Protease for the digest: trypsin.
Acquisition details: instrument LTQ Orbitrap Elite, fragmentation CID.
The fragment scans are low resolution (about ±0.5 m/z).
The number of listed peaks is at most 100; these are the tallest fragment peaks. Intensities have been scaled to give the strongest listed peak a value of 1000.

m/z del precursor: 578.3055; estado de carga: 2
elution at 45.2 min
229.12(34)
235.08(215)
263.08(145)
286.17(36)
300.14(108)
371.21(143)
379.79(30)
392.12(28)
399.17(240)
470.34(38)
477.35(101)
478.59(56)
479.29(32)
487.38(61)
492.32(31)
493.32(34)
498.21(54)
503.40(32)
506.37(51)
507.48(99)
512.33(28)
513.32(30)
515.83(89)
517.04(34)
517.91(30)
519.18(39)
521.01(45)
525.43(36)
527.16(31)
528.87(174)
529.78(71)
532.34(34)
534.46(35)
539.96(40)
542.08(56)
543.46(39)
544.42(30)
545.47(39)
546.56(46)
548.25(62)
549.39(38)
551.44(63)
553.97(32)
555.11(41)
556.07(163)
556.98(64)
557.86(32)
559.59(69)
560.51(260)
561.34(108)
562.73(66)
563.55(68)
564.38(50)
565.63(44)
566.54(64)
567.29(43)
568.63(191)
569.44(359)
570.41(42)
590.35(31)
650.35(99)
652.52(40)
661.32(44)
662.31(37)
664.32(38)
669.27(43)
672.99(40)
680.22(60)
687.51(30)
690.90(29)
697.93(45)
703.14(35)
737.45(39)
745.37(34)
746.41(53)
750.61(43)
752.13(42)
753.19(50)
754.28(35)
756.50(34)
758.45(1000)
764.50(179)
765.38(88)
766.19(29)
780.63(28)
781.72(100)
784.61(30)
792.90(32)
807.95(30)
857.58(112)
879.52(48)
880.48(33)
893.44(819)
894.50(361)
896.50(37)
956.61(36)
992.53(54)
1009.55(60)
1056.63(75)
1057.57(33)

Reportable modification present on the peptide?
No reportable modification.

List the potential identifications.
VYENYNLIK
Match probability: 99%

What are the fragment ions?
{"487.38": "y(4)", "650.35": "y(5)", "764.50": "y(6)", "893.44": "y(7)", "528.87": "y(8)²⁺", "263.08": "b(2)", "392.12": "b(3)", "669.27": "b(5)", "1009.55": "b(8)", "992.53": "b(8)-NH3", "235.08": "a(2)", "569.44": "precursor-H2O²⁺", "765.38": "y(6) isotope", "894.50": "y(7) isotope"}

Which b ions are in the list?
b2, b3, b5 and b8.

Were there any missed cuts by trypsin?
Missed sites: 0.

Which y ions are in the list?
y4, y5, y6, y7 and y8.